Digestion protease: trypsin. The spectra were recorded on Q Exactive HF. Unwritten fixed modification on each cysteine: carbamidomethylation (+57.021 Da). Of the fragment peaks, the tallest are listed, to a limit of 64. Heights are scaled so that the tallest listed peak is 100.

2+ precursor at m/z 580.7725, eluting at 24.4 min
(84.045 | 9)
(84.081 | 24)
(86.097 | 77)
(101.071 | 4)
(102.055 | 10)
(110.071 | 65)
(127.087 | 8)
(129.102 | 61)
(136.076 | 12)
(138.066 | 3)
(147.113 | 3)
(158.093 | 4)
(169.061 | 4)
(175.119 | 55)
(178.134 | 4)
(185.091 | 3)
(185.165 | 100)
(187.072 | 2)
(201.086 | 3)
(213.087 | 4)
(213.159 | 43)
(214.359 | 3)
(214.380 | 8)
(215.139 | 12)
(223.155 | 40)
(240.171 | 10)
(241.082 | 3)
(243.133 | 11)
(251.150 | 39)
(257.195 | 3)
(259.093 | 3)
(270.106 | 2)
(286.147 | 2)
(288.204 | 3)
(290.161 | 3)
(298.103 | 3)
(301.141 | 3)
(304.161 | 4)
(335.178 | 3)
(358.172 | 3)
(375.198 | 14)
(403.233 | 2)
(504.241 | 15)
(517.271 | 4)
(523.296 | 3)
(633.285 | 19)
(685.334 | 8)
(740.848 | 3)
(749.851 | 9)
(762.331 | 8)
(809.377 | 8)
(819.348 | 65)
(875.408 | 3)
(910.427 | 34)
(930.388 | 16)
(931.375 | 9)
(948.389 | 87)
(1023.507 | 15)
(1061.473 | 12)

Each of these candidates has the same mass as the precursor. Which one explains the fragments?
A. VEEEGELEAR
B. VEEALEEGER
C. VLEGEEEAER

C (VLEGEEEAER). For the b and y ions, the match counts are 3 for A, 3 for B and 10 for C.

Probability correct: 99%
Peaks accounted for: 175.12 y1 +R; 304.16 y2 +E; 375.20 y3 +A; 504.24 y4 +E; 633.29 y5 +E; 762.33 y6 +E; 819.35 y7 +G; 948.39 y8 +E; 1061.47 y9 +L; 213.16 b2 +VL; 158.09 y1-NH3; 286.15 y2-H2O; 358.17 y3-NH3; 185.17 a2; 169.06 internal EG-H2O; 187.07 internal EG; 201.09 internal EA; 215.14 internal LE-CO; 241.08 internal EE-H2O; 243.13 internal LE; 259.09 internal EE; 84.05 immonium E-H2O; 86.10 immonium L/I; 102.06 immonium E
Probable co-eluting peptide: HLTYENVER/2 at m/z 580.79, with 251.15 b2; 517.27 y4; 809.38 y6; 910.43 y7; 1023.51 y8